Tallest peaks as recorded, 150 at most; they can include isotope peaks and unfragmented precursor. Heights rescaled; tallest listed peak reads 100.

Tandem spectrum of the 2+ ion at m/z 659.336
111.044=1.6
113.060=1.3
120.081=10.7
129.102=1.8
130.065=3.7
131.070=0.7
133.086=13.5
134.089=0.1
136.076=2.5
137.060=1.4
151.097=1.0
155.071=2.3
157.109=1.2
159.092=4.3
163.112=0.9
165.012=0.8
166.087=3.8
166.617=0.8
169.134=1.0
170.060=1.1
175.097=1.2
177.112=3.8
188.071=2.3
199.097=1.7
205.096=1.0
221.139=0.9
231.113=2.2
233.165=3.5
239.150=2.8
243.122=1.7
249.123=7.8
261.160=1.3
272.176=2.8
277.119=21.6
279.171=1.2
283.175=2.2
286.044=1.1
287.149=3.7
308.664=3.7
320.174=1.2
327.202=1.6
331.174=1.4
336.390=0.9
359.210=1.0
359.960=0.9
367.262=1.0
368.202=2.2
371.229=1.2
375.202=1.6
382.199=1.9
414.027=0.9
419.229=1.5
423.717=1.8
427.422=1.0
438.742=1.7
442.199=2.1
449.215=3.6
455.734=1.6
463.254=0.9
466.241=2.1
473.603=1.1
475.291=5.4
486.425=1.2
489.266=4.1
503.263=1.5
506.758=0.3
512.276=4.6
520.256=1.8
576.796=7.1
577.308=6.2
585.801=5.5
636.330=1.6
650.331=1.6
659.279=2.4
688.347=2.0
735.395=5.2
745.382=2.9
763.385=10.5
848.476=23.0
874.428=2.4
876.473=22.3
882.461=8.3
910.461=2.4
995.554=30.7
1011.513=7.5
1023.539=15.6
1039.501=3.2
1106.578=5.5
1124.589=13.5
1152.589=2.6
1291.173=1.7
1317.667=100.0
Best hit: RYEKWIFEF [firm]
Modifications: none; Elemental formula: C66H88N14O15; Bond coverage: 7 of 8; Taxon: Homo sapiens; Neutral mass: 1316.657 Da; Stretches of unproven order: R1-Y2
Peaks accounted for: 1317.667 -> parent; 995.554 -> a7; 848.476 -> a6; 876.473 -> b6; 277.119 -> y2-H2O; 1023.539 -> b7; 1124.589 -> a8; 120.081 -> imm. F; 763.385 -> b5; 576.796 -> b8^2; 577.308 -> b4; 735.395 -> a5; 512.276 -> b7^2; 159.092 -> imm. W; 166.087 -> y1; 449.215 -> b3; 745.382 -> b5-H2O; 1152.589 -> b8; 136.076 -> imm. Y; 442.199 -> y3; 382.199 -> b5^2; 438.742 -> b6^2; 650.331 -> parent-H2O^2; 503.263 -> b7-H2O^2; 320.174 -> b2

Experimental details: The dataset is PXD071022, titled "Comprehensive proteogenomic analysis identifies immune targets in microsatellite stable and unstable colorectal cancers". Sample organism: Homo sapiens. Sample details: material: primary tumor tissue (sigmoid colon); clinical group: colon adenocarcinoma; extract: HLA class I peptides (W6/32 immunoprecipitation). The peptides under study were measured in the absence of a protease digestion step. Acquisition instrument: Orbitrap Ascend.